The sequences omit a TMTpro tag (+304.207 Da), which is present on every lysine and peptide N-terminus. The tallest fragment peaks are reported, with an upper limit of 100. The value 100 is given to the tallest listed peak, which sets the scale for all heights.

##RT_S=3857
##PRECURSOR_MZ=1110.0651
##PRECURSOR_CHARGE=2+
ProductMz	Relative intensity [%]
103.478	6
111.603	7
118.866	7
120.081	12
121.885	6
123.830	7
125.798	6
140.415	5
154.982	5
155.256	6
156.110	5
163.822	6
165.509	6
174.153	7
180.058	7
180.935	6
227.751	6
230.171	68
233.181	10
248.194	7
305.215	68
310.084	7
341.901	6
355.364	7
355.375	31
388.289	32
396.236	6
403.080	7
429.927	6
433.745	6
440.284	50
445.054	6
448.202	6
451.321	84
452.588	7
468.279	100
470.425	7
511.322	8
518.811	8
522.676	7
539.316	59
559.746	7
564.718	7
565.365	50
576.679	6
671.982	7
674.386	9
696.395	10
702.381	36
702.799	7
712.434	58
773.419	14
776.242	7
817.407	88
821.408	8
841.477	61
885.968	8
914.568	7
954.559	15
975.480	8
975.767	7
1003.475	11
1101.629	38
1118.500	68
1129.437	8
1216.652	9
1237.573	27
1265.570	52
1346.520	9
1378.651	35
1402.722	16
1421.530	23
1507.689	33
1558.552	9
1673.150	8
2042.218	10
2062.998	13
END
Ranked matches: {"YAYDGEDFIEFNK": "very high, 99%"}
PTMs: only the fixed ones; Chemical formula: C91[13C]14H149N17[15N]4O31; Error: +3.5 ppm; Matched intensity: 66%; Bonds covered: 11 of 12; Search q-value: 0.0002; Protein: Zinc-alpha-2-glycoprotein (Azgp1, Q64726); Measured neutral mass: 2218.116 Da; Stretches of unproven order: G5-E6
Peak assignments:
  120.08 imm F
  305.22 whole tag
  440.28 a1
  451.32 y1
  468.28 b1
  511.32 a2
  539.32 b2
  565.37 y2
  674.39 a3
  702.38 b3
  712.43 y3
  817.41 b4
  841.48 y4
  954.56 y5
  975.48 a6
  1003.48 b6
  1101.63 y6
  1118.50 b7
  1216.65 y7
  1237.57 a8
  1265.57 b8
  1378.65 b9
  1402.72 y9
  1507.69 b10

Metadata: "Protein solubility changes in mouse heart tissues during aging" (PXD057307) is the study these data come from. Taxonomy: Mus musculus. The sample: material: heart tissue; fraction: 31. Proteolytic enzyme: trypsin. Instrument: Q Exactive HF; fragmentation: HCD.